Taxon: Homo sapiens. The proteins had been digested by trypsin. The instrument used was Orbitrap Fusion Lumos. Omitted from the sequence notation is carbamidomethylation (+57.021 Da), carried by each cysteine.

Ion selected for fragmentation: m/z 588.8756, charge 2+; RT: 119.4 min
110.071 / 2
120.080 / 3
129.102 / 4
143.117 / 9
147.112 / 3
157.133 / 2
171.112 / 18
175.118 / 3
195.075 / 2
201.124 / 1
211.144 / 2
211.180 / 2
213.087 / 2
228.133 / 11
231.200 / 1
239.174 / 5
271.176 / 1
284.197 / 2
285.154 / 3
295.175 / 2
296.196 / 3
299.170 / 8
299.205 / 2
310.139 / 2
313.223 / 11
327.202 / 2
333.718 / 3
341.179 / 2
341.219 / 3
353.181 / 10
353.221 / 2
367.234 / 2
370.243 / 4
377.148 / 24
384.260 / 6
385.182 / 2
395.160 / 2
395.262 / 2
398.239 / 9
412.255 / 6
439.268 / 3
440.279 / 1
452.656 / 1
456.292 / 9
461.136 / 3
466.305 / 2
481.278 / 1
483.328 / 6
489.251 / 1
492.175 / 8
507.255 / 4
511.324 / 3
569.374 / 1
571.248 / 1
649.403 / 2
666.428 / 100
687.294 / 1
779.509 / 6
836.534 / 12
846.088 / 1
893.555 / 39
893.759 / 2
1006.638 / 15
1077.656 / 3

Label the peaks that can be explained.
175.12 y1 +R, 456.29 y4 +PLA, 569.37 y5 +L, 666.43 y6 +P, 333.72 y6++, 779.51 y7 +L, 836.53 y8 +G, 893.56 y9 +G, 1006.64 y10 +L, 171.11 b2 +VA, 284.20 b3 +L, 341.22 b4 +G, 398.24 b5 +G, 511.32 b6 +L, 439.27 y4-NH3, 649.40 y6-NH3, 143.12 a2, 313.22 a4, 370.24 a5, 483.33 a6, 211.14 int. LP, 228.13 int. LGG, 299.17 int. ALGG, 395.26 int. LPLA

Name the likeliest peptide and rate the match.
- VALGGLPLPLAR, firm